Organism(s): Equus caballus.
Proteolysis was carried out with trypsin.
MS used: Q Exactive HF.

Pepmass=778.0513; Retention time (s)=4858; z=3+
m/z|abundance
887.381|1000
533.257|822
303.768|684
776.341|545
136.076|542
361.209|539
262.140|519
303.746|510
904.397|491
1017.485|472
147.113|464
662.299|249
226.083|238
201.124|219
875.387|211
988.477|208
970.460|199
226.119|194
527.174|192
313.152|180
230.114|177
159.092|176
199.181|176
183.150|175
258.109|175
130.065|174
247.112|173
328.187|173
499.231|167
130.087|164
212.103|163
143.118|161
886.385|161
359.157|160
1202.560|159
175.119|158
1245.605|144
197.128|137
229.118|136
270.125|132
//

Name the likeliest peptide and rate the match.
AGTTWTQEIVDLIQNEGDVDK [0.99]

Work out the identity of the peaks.
887.381 y8-NH3 | 533.257 y5 | 776.341 y7 | 361.209 y3 | 262.140 y2 | 904.397 y8 | 1017.485 y9 | 147.113 y1 | 662.299 y6 | 201.124 int. DL-CO | 875.387 b8 | 988.477 b9 | 970.460 b9-H2O | 313.152 b4-H2O | 230.114 b3 | 159.092 immonium W | 258.109 int. QE | 328.187 int. IVD | 499.231 b5-H2O | 130.087 y1-NH3 | 212.103 b3-H2O | 886.385 y8-H2O | 359.157 int. TQE | 1202.560 b11 | 1245.605 y11 | 229.118 int. DL

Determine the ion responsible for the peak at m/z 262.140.
Assignment for m/z 262.140: y2, i.e. the last 2 residues (DK), charge 1+.